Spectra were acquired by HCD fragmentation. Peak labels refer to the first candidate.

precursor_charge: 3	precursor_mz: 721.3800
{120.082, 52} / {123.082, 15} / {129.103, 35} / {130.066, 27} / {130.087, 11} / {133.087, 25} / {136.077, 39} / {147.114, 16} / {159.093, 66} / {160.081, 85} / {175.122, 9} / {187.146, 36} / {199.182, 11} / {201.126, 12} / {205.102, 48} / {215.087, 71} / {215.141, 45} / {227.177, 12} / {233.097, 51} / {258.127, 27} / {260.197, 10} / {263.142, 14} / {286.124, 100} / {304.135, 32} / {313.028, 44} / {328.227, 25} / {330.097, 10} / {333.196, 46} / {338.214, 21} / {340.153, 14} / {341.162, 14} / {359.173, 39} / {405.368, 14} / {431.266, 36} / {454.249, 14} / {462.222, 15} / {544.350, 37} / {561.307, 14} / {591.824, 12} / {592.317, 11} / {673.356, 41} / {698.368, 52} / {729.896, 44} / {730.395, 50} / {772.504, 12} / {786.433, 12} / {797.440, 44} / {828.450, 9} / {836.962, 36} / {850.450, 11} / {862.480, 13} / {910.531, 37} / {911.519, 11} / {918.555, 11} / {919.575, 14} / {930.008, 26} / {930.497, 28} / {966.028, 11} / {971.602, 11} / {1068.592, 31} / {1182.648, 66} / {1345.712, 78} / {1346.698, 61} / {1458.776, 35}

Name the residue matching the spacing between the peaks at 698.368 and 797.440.
The spacing of 99.072 matches valine (V), whose residue mass is 99.068.

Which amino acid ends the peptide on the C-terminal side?
Lysine (K).

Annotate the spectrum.
129.103 y1-H2O | 130.087 y1-NH3 | 136.077 Imm-Y | 147.114 y1 | 159.093 Imm-W | 187.146 internal TI-CO | 199.182 internal II-CO | 205.102 a2 | 215.087 b2-H2O | 215.141 internal TI | 227.177 internal II | 233.097 b2 | 258.127 internal AW | 286.124 b3-H2O | 304.135 b3 | 328.227 internal TII | 333.196 y2 | 341.162 internal TAW-H2O | 359.173 internal TAW | 561.307 y4 | 591.824 y10++ | 673.356 y11++ | 698.368 y5 | 729.896 y12++ | 730.395 y12++ isotope | 786.433 y13++ | 797.440 y6 | 828.450 y14-NH3++ | 836.962 y14++ | 910.531 y7 | 930.008 y15++ | 1068.592 y9 | 1182.648 y10 | 1345.712 y11 | 1458.776 y12

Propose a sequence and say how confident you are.
MTAWTIIYNGTLVHEVWK, probability 0.99

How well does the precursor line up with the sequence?
The computed m/z is 721.3750; the error is therefore +7.0 ppm.